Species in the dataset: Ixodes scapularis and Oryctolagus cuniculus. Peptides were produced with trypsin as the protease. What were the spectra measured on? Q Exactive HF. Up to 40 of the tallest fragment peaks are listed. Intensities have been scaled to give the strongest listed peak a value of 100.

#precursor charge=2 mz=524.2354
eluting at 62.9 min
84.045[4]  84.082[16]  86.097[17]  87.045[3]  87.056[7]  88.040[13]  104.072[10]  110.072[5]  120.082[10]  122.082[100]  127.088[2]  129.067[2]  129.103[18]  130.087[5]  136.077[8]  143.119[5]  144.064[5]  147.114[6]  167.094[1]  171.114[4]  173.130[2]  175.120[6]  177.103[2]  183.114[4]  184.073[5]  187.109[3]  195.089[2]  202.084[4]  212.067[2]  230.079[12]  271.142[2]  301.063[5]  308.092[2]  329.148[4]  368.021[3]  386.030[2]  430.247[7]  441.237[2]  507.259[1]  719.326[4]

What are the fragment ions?
147.114 is y1 +K, 430.247 is y3 +PW, 719.326 is y5 +C(+57.02)E, 230.079 is b2 +ND, 329.148 is b3 +V, 129.103 is y1-18, 130.087 is y1-17, 271.142 is y4-18(2+), 212.067 is b2-18, 87.056 is a1, 202.084 is a2, 84.045 is immonium E-18, 84.082 is immonium K-17, 88.040 is immonium D

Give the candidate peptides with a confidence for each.
NDVC(+57.02)EPWK
Est. probability: 95%

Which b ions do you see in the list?
b2 and b3.

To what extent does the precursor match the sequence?
m/z calculated: 524.2318. Resulting error: +6.8 ppm.

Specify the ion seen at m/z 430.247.
For m/z 430.247, the assignment is y3: the last 3 residues (PWK), charge 1+.